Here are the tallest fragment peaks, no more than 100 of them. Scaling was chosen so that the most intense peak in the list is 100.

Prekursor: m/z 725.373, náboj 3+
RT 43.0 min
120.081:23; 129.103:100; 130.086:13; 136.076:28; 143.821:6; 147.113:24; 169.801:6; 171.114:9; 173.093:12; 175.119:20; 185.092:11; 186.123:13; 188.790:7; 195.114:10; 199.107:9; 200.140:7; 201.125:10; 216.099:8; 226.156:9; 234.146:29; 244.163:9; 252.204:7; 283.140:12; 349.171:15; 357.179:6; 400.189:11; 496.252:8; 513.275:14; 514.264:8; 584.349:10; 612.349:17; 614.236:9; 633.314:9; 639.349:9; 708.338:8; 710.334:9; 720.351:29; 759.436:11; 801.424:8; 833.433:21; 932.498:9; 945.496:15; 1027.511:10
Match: QRDIVDGKDSQVLSNGLDSK [very strong, 99%]
PTMs: none
Theoretical neutral mass: 2173.0975 Da
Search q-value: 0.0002
Observed mass: 2173.097 Da
Order not fixed by the main ion series: Q1-D3, D6-D9, S10-Q11, N15-L17
Interpreted peaks: 129.10 [y1-H2O], 234.15 [y2], 720.35 [y7], 147.11 [y1], 833.43 [y8], 612.35 [b5], 349.17 [y3], 513.28 [b4], 130.09 [y1-NH3], 400.19 [b3], 1027.51 [b9], 584.35 [a5], 710.33 [b6-NH3], 932.50 [y9], 633.31 [y6], 514.26 [b9++], 496.25 [b4-NH3]

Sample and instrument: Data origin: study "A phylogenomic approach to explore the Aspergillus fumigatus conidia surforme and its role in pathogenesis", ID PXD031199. Conditions of this sample: material: conidial surface peptides (trypsin shaving); medium: potato dextrose agar. Digest: trypsin. Instrument = Q Exactive HF.